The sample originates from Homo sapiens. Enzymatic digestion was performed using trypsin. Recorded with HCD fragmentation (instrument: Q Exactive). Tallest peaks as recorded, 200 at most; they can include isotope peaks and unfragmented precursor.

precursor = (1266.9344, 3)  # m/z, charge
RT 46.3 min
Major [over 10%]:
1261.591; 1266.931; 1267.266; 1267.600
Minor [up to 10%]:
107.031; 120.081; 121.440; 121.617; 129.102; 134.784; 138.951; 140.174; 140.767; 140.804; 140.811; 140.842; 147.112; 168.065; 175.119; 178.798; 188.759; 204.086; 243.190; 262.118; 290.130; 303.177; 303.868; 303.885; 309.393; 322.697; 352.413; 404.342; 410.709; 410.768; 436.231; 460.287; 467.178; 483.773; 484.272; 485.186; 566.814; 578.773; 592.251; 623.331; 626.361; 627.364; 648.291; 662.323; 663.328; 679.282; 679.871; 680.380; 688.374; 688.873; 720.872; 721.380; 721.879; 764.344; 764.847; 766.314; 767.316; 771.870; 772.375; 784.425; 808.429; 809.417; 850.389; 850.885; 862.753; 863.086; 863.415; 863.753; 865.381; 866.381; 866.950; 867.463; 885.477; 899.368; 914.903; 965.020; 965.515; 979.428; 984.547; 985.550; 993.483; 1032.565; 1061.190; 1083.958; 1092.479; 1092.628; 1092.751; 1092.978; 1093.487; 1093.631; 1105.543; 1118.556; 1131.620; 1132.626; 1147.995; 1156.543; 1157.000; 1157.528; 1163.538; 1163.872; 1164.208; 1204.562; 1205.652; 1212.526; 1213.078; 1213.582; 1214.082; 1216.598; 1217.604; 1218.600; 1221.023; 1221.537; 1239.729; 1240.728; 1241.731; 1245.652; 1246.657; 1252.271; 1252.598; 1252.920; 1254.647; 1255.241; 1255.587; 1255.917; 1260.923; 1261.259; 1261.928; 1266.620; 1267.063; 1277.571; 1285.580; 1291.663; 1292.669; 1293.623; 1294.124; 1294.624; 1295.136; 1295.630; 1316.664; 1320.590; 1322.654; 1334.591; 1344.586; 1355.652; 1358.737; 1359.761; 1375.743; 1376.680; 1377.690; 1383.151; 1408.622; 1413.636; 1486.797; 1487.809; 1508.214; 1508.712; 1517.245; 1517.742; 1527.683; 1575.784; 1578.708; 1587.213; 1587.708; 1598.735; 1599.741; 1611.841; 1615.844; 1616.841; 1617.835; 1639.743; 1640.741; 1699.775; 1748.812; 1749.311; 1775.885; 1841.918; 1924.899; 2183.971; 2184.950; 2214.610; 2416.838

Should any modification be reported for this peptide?
Yes: carbamidomethylation on C30.

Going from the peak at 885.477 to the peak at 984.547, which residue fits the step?
Peak-to-peak difference 99.070; matches valine (V), residue mass 99.068.

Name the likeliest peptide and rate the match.
RLLGADSATVFNIQEPEEETANQEYKVSSC(+57.02)EQR
ID confidence: confident, 99%
Could also be: -

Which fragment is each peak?
120.081 -> Imm-F | 175.119 -> y1 | 262.118 -> internal-FN | 303.177 -> y2 | 483.773 -> b10-H2O(2+) | 484.272 -> b10-H2O(2+) 13C | 485.186 -> internal-EPEE | 578.773 -> y9(2+) | 592.251 -> y4 | 623.331 -> b12(2+) | 626.361 -> b6 | 627.364 -> b6 13C | 679.282 -> y5 | 679.871 -> b13(2+) | 764.344 -> y12(2+) | 764.847 -> y12(2+) 13C | 766.314 -> y6 | 767.316 -> y6 13C | 784.425 -> b8 | 808.429 -> b15(2+) | 850.389 -> y14(2+) | 850.885 -> y14(2+) 13C | 865.381 -> y7 | 866.381 -> y7 13C | 867.463 -> b9-H2O | 885.477 -> b9 | 914.903 -> y15(2+) | 979.428 -> y16(2+) | 984.547 -> b10 | 985.550 -> b10 13C | 993.483 -> y8 | 1083.958 -> y18-NH3(2+) | 1092.479 -> y18(2+) | 1092.978 -> y18(2+) 13C | 1093.487 -> y18(2+) 13C2 | 1131.620 -> b11 | 1132.626 -> b11 13C | 1147.995 -> y19-H2O(2+) | 1156.543 -> y9 | 1157.000 -> y19(2+) | 1212.526 -> y20-NH3(2+) | 1221.023 -> y20(2+) | 1245.652 -> b12 | 1246.657 -> b12 13C | 1260.923 -> prec-H2O(3+) | 1261.259 -> prec-H2O(3+) 13C | 1261.591 -> prec-H2O(3+) 13C2 | 1261.928 -> prec-H2O(3+) 13C3 | 1266.931 -> prec(3+) | 1267.266 -> prec(3+) 13C | 1267.600 -> prec(3+) 13C2 | 1277.571 -> y21(2+) | 1285.580 -> y10 | 1334.591 -> y22(2+) | 1358.737 -> b13 | 1413.636 -> y11 | 1486.797 -> b14 | 1487.809 -> b14 13C | 1517.245 -> b27(2+) | 1517.742 -> b27(2+) 13C | 1527.683 -> y12 | 1578.708 -> y27-NH3(2+) | 1587.213 -> y27(2+) | 1587.708 -> y27(2+) 13C | 1598.735 -> y13 | 1599.741 -> y13 13C | 1615.844 -> b15 | 1616.841 -> b15 13C | 1617.835 -> b15 13C2 | 1699.775 -> y14 | 1748.812 -> b31(2+) | 1749.311 -> b31(2+) 13C | 1841.918 -> b17 | 2183.971 -> y18